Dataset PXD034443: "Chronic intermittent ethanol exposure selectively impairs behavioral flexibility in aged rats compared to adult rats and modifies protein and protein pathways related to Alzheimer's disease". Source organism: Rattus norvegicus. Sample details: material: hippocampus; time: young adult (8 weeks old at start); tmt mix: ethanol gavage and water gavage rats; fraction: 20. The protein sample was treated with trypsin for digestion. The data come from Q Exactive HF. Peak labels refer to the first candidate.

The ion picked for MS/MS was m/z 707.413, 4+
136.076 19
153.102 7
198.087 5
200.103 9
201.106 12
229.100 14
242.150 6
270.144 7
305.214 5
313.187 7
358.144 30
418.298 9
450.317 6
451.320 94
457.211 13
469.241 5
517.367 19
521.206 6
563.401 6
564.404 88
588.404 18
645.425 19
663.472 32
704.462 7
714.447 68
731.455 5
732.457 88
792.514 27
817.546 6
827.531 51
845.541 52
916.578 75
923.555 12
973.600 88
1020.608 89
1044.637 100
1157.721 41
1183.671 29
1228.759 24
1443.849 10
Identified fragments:
ion	m/z
Y immonium	136.076
int(AQ)	200.103
int(PM-CO)	201.106
int(PM)	229.100
int(LAG)	242.150
intact tag	305.214
int(IAQ)	313.187
int(PME)	358.144
b_1	418.298
y_1	451.320
int(PMEV)	457.211
b_2	517.367
int(YPME)	521.206
y_2	564.404
b_3	588.404
b_4	645.425
y_3	663.472
a_5	704.462
b_5-H2O	714.447
b_5	732.457
y_4	792.514
a_6	817.546
b_6-H2O	827.531
b_6	845.541
b_7	916.578
y_5	923.555
b_8	973.600
y_6	1020.608
b_9	1044.637
b_10	1157.721
y_7	1183.671
b_11	1228.759
b_13	1443.849
Peptide call: [+304.2071]-LVAGSLAGAIAQSSIYPMEVLK[+304.2071] (prob. 99%)
Mods: a TMTpro tag on the N-terminus and a TMTpro tag on K22
Formula: C116[13C]14H218N26[15N]4O36S
Explained intensity: 97%
From protein: Mitochondrial adenyl nucleotide antiporter SLC25A25 (Slc25a25, Q8K3P6)
Observed mass: 2825.623 Da
Residues the ladder does not order: Q12-S13, S14-I15